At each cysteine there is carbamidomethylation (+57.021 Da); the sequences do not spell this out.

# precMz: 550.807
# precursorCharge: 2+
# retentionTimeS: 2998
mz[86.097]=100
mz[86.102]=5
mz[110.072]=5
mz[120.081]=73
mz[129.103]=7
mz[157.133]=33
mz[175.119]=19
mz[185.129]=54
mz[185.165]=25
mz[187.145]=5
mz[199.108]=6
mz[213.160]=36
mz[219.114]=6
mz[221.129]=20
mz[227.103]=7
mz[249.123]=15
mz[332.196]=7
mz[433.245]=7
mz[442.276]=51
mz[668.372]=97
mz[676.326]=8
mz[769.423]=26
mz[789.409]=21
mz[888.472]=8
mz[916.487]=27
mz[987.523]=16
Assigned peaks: [(175.119, "y1"), (442.276, "y4"), (668.372, "y6"), (769.423, "y7"), (916.487, "y8"), (987.523, "y9"), (185.129, "b2"), (332.196, "b3"), (433.245, "b4"), (157.133, "a2"), (199.108, "int TP"), (219.114, "int AF"), (221.129, "int FT-CO"), (227.103, "int PE"), (249.123, "int FT"), (86.097, "imm(L/I)"), (120.081, "imm(F)")]
First choice: IAFTPEPGIR (0.65); alternatively LAFTPEPGIR (0.30)
These differ only by I and L, which have the same mass.

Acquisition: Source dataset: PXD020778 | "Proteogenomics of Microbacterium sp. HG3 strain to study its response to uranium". Organism of origin: Microbacterium sp. Conditions of this sample: strain: HG3. Protein cleavage by trypsin. Measured on Q Exactive HF.